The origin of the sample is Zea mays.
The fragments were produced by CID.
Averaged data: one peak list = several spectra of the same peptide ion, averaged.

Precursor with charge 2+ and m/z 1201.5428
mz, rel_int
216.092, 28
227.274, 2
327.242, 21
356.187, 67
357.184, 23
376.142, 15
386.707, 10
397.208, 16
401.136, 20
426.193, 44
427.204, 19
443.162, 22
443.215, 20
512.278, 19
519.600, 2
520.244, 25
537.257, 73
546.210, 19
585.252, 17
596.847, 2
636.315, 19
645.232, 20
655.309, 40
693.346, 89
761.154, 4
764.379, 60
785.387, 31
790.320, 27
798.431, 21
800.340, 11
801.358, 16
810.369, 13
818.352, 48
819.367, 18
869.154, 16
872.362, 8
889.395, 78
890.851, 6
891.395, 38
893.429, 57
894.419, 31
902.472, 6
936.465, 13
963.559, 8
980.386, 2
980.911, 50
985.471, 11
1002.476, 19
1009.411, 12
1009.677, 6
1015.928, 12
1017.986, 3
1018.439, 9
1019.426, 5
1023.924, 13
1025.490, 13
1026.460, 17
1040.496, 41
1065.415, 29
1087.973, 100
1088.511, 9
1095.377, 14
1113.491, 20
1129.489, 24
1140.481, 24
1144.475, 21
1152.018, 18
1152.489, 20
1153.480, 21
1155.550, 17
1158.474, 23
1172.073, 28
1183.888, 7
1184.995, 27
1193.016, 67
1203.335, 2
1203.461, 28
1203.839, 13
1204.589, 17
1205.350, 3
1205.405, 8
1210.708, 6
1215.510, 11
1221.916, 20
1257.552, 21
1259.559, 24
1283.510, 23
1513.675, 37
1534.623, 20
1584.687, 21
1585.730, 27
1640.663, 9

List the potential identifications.
#1 VQQSPDYAEQTDFEAGVQDFK 99%

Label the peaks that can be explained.
y19++ = 1087.973 | y6 = 693.346 | b8 = 889.395 | y4 = 537.257 | precursor-NH3++ = 1193.016 | b3 = 356.187 | y7 = 764.379 | y8 = 893.429 | b7 = 818.352 | b4-NH3 = 426.193 | y9 = 1040.496 | b6 = 655.309 | y13 = 1513.675 | y8 isotope = 894.419 | internal QS = 216.092 | y4-NH3 = 520.244 | b10-NH3 = 1129.489 | b3 isotope = 357.184 | y14 = 1584.687 | b4 = 443.215 | b4-NH3 isotope = 427.204 | y5 = 636.315 | b7 isotope = 819.367 | y20++ = 1152.018 | y10 = 1155.550 | b7-NH3 = 801.358 | internal PDY = 376.142 | y18++ = 1023.924 | b7-H2O = 800.340 | b9 = 1018.439 | b8-NH3 = 872.362 | b9 isotope = 1019.426 | y17++ = 980.386

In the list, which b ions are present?
b3, b4, b6, b7, b8 and b9.

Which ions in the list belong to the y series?
y4, y5, y6, y7, y8, y9, y10, y13, y14, y17, y18, y19 and y20.